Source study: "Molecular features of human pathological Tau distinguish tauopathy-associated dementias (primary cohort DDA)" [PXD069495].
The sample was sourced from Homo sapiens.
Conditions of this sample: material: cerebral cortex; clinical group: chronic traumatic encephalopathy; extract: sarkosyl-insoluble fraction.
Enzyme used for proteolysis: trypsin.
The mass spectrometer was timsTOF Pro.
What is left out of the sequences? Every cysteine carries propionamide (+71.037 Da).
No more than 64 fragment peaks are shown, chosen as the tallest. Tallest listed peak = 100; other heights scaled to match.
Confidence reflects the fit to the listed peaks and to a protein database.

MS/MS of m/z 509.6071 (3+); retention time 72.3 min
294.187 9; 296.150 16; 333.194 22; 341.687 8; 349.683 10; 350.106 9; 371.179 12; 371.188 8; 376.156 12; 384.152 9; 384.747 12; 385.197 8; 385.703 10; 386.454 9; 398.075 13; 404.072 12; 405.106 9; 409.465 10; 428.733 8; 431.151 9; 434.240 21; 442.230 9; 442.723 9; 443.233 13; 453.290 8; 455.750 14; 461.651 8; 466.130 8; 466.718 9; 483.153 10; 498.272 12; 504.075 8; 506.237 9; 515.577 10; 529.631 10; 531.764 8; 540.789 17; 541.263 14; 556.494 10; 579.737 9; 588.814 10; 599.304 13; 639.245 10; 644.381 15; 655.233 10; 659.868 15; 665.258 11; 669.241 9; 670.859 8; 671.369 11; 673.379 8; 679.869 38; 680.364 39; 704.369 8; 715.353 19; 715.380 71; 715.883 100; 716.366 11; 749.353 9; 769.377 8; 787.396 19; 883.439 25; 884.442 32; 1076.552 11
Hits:
* PAFRPEANPLTWK - 98%
Mods: none
Molecular formula: C72H107N19O18
Theoretical neutral mass: 1525.8041 Da
Protein match: Alpha-aminoadipic semialdehyde synthase, mitochondrial (AASS, Q9UDR5)
Organism: Homo sapiens
Measured neutral mass: 1525.799 Da
Termini: one end was not made by the enzyme
Order taken from the database: F3-E6, P9-L10, W12-K13
Ion assignments: {"333.194": "y2", "349.683": "b6(2+)", "385.197": "b7(2+)", "434.240": "y3", "442.230": "b8(2+)", "498.272": "internal-PLTW", "588.814": "b11-H2O(2+)", "644.381": "y5", "670.859": "y11-H2O(2+)", "679.869": "y11(2+)", "680.364": "b6-H2O", "715.380": "y12(2+)", "715.883": "y12(2+) iso1", "883.439": "b8", "1076.552": "b10-NH3"}